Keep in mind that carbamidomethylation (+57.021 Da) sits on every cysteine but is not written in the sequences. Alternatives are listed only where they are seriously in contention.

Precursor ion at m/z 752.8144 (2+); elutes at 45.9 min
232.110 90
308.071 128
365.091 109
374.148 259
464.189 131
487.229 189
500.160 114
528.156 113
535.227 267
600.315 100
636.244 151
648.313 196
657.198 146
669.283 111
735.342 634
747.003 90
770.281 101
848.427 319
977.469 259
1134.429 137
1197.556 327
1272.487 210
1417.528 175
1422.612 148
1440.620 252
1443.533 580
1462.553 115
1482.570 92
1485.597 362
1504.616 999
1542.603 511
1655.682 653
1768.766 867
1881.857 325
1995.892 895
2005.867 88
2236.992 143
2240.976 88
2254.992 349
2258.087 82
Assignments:
464.19: y_3
535.23: y_4
648.31: y_5
735.34: y_6
848.43: y_7
977.47: y_8
1197.56: y_10
308.07: b_2
365.09: b_3
528.16: b_4
657.20: b_5
770.28: b_6
500.16: a_4
1504.62: parent
Assignment: CM[+15.9949]GYELSLAECR [0.99]
PTMs: oxidation on M2; Chemical formula: C60H97N17O22S3; Monoisotopic mass: 1503.6156 Da; Precursor mass error: -0.9 ppm; Cleavages seen: 8 of 11; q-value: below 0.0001; Observed mass: 1503.614 Da; Order not shown by the fragments: C1-M2, E10-R12
Likely interfering peptide: CVNIILVGDHGMEESHCER [z=3] - b_3 374.15, b_4 487.23, b_5 600.32, y_9 1134.43, y_12 1443.53, y_13 1542.60, y_14 1655.68, y_15 1768.77, y_16 1881.86, y_17 1995.89

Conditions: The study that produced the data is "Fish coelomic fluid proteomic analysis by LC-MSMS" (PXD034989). Digestion of the proteins employed trypsin. Acquisition was done on timsTOF Pro.